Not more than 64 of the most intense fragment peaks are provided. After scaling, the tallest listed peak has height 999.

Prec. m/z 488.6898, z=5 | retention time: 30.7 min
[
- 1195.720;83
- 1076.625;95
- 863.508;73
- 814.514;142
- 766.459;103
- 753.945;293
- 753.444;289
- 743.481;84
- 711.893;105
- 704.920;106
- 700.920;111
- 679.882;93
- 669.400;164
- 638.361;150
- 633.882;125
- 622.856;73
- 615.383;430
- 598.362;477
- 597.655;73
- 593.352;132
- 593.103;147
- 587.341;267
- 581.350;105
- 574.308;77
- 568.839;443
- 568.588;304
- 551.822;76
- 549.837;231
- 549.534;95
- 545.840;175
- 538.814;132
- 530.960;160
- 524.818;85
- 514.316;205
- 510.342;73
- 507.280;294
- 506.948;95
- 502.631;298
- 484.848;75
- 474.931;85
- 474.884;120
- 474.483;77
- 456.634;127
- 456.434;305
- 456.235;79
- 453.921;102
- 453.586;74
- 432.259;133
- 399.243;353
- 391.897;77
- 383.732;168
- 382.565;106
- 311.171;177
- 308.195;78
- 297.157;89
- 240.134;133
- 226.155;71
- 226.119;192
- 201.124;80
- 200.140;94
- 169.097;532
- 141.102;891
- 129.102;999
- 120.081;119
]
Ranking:
- APPQAKAAAKPAAAPAGGVAKPKVGKS (prob. 90%)
PTMs: none
Formula: C109H187N33O30
Theoretical neutral mass: 2438.4122 Da
Backbone bonds with an ion: 12 of 26
Source protein: Large ribosomal subunit protein eL6 (LOC113503104, A0A7E5WJ27)
Observed mass: 2438.413 Da
Termini: one end was not made by the enzyme
Peak annotations:
- y6, 615.383
- y6^2+, 308.195
- y7, 743.481
- y8, 814.514
- y11^2+, 514.316
- y12^2+, 549.837
- y13, 1195.720
- y13^2+, 598.362
- y13^3+, 399.243
- y14^2+, 633.882
- y15^2+, 669.400
- y16^2+, 704.920
- y17^2+, 753.444
- y17^3+, 502.631
- y26^5+, 474.483
- b2, 169.097
- b12^2+, 551.822
- b13^2+, 587.341
- b13^3+, 391.897
- b14^2+, 622.856
- a2, 141.102
- internal-AK, 200.140
- internal-PQ, 226.119
- internal-KP, 226.155
- internal-PAA, 240.134
- internal-PQA, 297.157
- internal-PAAA, 311.171
- internal-PKVGK, 510.342
- y17^2+ isotope, 753.945

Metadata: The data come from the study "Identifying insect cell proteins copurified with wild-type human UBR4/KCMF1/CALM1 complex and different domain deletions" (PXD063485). The sample analysed here came from Trichoplusia ni. The sample: strain: High Five cells; material: purified recombinant human UBR4/KCMF1/CALM1 complex with copurified insect proteins; extract: HisTrap affinity and size-exclusion purification. Protein cleavage by Asp-N. Instrument and fragmentation method: Orbitrap Exploris 480, HCD.